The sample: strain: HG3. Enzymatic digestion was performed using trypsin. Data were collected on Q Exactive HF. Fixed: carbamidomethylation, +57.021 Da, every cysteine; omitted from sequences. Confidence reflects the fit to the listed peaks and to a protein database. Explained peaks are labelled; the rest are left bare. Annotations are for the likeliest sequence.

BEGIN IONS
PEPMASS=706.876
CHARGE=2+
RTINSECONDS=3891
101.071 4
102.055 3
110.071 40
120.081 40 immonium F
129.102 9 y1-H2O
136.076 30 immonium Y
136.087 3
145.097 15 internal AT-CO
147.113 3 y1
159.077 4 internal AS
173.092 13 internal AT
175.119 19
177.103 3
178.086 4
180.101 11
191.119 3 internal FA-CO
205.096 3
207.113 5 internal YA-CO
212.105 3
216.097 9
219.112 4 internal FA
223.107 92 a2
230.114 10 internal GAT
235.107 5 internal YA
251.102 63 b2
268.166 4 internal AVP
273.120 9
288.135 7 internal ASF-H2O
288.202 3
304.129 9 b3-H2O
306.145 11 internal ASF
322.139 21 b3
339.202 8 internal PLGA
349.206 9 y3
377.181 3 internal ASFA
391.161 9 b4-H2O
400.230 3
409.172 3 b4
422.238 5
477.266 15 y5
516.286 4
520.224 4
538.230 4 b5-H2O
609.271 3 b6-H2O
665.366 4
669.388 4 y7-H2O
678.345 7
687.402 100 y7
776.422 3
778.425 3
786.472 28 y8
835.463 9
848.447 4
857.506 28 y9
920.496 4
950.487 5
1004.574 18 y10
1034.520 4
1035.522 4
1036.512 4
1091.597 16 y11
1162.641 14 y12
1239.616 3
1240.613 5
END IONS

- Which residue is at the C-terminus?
  The residue is lysine (K).

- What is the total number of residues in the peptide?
  Residue count: 14.

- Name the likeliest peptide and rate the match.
  SYASFAVPLGATTK (confidence 99%)